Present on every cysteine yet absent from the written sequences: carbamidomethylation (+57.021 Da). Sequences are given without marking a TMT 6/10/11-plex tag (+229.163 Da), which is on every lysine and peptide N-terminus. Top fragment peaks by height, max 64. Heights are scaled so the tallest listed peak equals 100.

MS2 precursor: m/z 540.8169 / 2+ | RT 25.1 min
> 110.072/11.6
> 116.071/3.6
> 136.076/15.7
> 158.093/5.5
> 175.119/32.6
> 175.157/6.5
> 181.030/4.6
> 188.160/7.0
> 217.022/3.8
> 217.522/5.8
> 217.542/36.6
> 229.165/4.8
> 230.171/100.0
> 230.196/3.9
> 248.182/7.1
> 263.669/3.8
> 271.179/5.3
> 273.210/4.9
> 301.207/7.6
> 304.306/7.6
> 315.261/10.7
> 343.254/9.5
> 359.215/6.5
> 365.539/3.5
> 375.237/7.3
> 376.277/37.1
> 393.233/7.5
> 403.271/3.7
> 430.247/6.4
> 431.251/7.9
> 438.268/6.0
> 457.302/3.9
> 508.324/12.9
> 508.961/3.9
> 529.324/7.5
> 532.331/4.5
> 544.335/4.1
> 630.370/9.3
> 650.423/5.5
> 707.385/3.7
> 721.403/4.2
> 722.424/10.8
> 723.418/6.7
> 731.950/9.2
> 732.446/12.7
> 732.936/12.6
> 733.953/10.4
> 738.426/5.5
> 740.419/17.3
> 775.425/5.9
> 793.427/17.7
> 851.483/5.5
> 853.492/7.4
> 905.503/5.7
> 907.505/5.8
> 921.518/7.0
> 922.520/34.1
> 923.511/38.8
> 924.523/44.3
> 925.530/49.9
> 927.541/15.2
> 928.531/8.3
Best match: EAVTYIR, probability 0.98
PTMs: only the fixed ones
Molecular formula: C46[13C]4H82N11[15N]O14
Error: +1.3 ppm
Bond coverage: 6 of 6
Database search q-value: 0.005
Protein match: Abhydrolase domain containing 15 (Abhd15, A0ABK0LZK2)
Residues: 208-214
Protein's organism: Rattus norvegicus
Neutral mass: 1079.619 Da
Stretches of unproven order: none
Annotated peaks: 175.119 y1 | 722.424 y6 | 359.215 b1 | 430.247 b2 | 529.324 b3 | 630.370 b4 | 793.427 b5 | 158.093 y1-NH3 | 271.179 y2-NH3 | 775.425 b5-H2O | 136.076 imm(Y) | 230.171 tag ion

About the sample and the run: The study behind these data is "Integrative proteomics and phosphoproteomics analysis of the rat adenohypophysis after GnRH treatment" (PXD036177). Sample: Rattus norvegicus. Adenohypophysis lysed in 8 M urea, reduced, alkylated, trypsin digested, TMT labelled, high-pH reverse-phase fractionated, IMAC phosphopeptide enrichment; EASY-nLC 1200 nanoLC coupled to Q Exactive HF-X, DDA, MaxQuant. Recorded for this sample: material: adenohypophysis; multiplexed conditions: negative control and GnRH (gonadorelin) treated. Enzymatic digestion was performed using trypsin. These are HCD spectra.